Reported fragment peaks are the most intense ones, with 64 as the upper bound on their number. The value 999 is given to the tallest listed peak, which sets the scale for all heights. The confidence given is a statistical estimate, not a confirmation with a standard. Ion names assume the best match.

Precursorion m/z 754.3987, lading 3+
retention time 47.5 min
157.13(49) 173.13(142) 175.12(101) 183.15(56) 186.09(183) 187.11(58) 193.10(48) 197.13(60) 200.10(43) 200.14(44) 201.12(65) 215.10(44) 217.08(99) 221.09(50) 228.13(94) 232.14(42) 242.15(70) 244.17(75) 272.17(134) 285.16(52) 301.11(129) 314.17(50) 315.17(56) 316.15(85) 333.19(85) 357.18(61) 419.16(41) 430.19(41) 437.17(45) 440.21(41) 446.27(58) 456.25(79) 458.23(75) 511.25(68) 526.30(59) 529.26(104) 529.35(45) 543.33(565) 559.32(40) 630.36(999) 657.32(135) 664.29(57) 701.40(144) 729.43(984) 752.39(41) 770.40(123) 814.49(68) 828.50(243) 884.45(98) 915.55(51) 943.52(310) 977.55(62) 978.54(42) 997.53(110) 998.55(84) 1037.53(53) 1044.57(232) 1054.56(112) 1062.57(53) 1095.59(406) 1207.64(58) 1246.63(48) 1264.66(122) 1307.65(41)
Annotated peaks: y6 630.36, y7 729.43, y5 543.33, y21^2+ 1095.59, y9 943.52, y8 828.50, y10 1044.57, b7 657.32, y5^2+ 272.17, b8 770.40, y12 1264.66, b11 1054.56, b10 997.53, b6 529.26, y1 175.12, internal-DT 217.08, b9 884.45, internal-IN 228.13, y3 333.19, internal-VDT 316.15, b5 458.23, b3 242.15, b6-H2O 511.25, b4 357.18, y5-NH3 526.30, internal-VS 187.11, y11 1207.64, y4 446.27, b11-NH3 1037.53, internal-NLG 285.16, internal-GY 221.09, internal-DVV 314.17, internal-GY-CO 193.10, y12-H2O 1246.63, internal-GYTD 437.17, internal-IN-CO 200.14, internal-VD 215.10, internal-AQ 200.10, y2 232.14, b5-H2O 440.21, b8-H2O 752.39
Candidate: AAVDTAQINLGYTDVVSPITGR
Reliability: 0.99
Could also be: -
Theoretical neutral mass: 2260.1699 Da
Backbone bonds with an ion: 20 of 21
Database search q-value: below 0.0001
Order taken from the database: A2-V3

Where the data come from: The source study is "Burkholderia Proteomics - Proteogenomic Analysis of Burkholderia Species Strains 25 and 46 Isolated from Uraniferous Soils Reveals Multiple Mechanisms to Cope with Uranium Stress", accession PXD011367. The biological source of the sample is Burkholderia sp. H5.7(2011). Proteins were cut into peptides with trypsin. The instrument in this experiment was Q Exactive.